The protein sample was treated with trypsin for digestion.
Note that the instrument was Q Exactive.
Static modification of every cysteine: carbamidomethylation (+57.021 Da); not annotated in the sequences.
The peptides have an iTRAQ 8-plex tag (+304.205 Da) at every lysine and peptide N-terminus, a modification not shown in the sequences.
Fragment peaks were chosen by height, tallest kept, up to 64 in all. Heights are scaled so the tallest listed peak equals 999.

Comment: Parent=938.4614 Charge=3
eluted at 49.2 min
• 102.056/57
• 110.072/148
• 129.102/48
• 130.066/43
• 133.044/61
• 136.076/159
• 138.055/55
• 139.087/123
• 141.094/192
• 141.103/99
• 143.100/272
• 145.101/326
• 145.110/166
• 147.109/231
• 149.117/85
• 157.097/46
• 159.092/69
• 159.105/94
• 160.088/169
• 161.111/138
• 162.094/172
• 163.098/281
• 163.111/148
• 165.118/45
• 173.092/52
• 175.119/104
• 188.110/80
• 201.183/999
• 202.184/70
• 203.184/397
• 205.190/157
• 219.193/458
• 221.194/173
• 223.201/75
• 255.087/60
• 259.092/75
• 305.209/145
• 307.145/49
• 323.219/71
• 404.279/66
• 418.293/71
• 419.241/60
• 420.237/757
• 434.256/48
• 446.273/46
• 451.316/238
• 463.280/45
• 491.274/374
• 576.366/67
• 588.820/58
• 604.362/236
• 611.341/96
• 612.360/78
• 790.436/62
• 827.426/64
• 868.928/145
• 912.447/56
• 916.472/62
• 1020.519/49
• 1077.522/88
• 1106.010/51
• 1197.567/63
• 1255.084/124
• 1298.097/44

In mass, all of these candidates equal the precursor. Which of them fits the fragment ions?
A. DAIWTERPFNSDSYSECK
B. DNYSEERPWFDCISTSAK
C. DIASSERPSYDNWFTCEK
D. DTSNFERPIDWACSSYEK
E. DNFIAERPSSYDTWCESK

A, that is, DAIWTERPFNSDSYSECK. A count of matched b and y ions gives 13 for A, 3 for B, 4 for C, 5 for D and 4 for E.

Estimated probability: 99%
Ions assigned: [(420.237, "b1"), (491.274, "b2"), (451.316, "y1"), (604.362, "b3"), (136.076, "imm(Y)"), (868.928, "b12²⁺"), (305.209, "tag ion"), (611.341, "y2"), (1077.522, "y6"), (159.092, "imm(W)"), (576.366, "a3"), (827.426, "y4"), (1197.567, "y17²⁺"), (790.436, "b4"), (133.044, "imm(C(cam))"), (588.820, "b7²⁺"), (102.056, "imm(E)"), (912.447, "b13²⁺"), (1020.519, "b6"), (463.280, "a2")]